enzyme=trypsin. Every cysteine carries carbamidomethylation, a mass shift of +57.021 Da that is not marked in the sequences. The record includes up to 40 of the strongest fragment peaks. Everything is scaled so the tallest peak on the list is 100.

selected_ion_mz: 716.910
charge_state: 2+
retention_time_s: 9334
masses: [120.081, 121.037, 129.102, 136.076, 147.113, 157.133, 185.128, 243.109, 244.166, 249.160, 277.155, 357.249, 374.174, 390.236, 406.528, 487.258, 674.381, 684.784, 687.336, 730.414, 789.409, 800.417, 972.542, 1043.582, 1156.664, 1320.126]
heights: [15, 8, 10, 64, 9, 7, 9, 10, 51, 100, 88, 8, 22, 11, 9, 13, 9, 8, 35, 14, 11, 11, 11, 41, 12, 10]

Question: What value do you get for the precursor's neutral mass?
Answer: 1431.805 Da. Working: subtract the proton mass 1.00728 from the m/z, then multiply by 2.

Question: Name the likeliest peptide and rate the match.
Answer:
#1 IYLAEIMEIIPK: secure, 99%

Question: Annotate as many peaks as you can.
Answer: y1-H2O+ = 129.102, Y immonium = 136.076, y1+ = 147.113, int LA-CO = 157.133, int LA = 185.128, y2+ = 244.166, a2+ = 249.160, b2+ = 277.155, y3+ = 357.249, int EIM = 374.174, b3+ = 390.236, int IMEI = 487.258, y6+ = 730.414, y8+ = 972.542, y9+ = 1043.582, y10+ = 1156.664

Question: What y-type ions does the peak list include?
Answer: y1, y2, y3, y6, y8, y9 and y10.

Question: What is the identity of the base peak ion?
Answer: mz=249.160; ion=a2+; description=the first 2 residues (IY), charge 1+, minus CO